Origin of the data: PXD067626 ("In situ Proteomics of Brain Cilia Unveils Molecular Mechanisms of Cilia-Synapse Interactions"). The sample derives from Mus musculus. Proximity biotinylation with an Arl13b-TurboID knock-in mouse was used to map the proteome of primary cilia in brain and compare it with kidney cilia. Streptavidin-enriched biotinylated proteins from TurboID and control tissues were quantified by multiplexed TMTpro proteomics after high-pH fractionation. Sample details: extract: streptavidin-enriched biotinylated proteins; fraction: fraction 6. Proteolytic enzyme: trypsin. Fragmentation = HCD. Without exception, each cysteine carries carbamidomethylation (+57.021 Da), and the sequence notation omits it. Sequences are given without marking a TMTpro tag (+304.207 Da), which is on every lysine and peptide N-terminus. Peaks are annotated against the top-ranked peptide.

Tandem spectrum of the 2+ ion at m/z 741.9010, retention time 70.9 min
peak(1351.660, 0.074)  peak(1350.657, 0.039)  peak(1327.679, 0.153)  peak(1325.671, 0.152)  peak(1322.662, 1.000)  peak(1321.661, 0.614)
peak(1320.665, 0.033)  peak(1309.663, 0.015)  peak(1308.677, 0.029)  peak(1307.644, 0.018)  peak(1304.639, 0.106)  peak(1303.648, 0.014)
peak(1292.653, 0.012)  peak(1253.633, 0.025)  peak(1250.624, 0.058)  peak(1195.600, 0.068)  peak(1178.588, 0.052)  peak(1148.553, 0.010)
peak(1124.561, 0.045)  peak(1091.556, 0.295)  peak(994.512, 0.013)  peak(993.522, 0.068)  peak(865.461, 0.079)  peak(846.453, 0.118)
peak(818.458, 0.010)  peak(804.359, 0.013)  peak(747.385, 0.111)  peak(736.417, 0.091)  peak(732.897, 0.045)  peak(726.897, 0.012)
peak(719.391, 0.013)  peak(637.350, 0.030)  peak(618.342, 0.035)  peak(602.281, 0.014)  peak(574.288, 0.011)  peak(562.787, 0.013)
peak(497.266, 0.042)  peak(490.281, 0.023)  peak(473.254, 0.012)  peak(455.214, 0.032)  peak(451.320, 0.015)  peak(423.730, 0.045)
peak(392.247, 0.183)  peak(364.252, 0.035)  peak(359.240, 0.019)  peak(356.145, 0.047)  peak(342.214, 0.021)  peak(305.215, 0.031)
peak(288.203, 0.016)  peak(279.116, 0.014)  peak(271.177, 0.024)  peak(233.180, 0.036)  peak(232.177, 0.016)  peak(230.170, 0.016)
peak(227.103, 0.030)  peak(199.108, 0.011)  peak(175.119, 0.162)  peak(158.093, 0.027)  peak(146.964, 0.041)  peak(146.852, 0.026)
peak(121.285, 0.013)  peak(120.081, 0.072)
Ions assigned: 1091.556 [y9+]; 392.247 [b1+]; 175.119 [y1+]; 846.453 [b5+]; 747.385 [b4+]; 736.417 [y6+]; 865.461 [y7+]; 120.081 [imm F]; 1195.600 [b8+]; 993.522 [b6+]; 356.145 [PEE internal]; 732.897 [precursor-H2O++]; 1124.561 [b7+]; 364.252 [a1+]; 618.342 [b3+]; 455.214 [PEEV internal]; 305.215 [tag ion]; 637.350 [y5+]; 1308.677 [b9+]; 158.093 [y1-NH3+]; 271.177 [y2-NH3+]; 490.281 [y4+]; 342.214 [y3-NH3+]; 359.240 [y3+]; 288.203 [y2+]; 602.281 [PEEVF internal]; 994.512 [y8+]; 719.391 [y6-NH3+]; 473.254 [y4-NH3+]; 818.458 [a5+]
Putative IDs:
#1 SPEEVFMAIR (99%)
Mods: only the fixed ones | Molecular formula: C60[13C]7H108N14[15N]2O19S | Theoretical neutral mass: 1481.7873 Da | Precursor error: +0.1 ppm | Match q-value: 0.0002 | Organism: Mus musculus | Precursor neutral mass: 1481.787 Da